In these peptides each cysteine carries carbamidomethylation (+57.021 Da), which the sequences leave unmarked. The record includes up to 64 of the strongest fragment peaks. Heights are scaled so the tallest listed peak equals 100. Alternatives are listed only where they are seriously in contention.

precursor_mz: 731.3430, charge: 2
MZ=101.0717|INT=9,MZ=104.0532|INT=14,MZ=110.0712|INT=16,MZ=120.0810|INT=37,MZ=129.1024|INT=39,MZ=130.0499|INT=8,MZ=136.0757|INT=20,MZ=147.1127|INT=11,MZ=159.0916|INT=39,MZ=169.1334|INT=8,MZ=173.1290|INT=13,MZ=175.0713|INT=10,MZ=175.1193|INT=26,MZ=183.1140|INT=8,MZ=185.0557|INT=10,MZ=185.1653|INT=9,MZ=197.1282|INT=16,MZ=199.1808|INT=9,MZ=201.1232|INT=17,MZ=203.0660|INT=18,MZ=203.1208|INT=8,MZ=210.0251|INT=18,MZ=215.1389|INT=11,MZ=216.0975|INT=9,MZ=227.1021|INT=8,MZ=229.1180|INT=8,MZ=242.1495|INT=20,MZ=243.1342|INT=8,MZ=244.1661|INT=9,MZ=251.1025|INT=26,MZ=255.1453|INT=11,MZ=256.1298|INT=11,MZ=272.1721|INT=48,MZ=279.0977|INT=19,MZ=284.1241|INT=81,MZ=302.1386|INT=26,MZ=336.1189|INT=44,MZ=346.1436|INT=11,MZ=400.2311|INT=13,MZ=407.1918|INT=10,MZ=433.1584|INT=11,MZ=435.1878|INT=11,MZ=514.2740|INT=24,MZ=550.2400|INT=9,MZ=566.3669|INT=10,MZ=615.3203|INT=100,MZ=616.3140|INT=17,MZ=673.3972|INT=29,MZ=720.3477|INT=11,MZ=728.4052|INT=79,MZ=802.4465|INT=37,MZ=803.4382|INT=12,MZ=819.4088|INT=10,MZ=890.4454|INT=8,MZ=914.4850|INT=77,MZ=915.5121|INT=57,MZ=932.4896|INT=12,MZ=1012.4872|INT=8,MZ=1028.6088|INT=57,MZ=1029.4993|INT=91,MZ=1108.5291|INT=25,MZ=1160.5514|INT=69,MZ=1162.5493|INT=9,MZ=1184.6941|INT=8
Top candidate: DSVMDWLTNQPR
Confidence: 99%
PTMs: none | Share of listed intensity explained: 47% | Backbone bonds with an ion: 9 of 11 | From protein: BOS complex subunit NCLN (NCLN, Q969V3) | Order not shown by the fragments: D1-S2, M4-D5
Explained peaks: 615.3203 y5 | 284.1241 b3-H2O | 728.4052 y6 | 914.4850 y7 | 1160.5514 y9 | 272.1721 y2 | 159.0916 imm(W) | 175.1193 y1 | 302.1386 b3 | 514.2740 y4 | 203.0660 b2 | 197.1282 LT-H2O internal | 104.0532 imm(M) | 400.2311 y3 | 215.1389 LT internal | 255.1453 y2-NH3 | 346.1436 VMD internal | 175.0713 a2 | 185.0557 b2-H2O | 101.0717 imm(Q) | 216.0975 TN internal | 1012.4872 y8-NH3

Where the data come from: Origin (species): Homo sapiens. Sample conditions: material: lung tissue; clinical group: lung adenocarcinoma tumor; method: nanoLC-MS/MS, Q Exactive Plus, data-dependent, label-free. Which fragmentation method? HCD.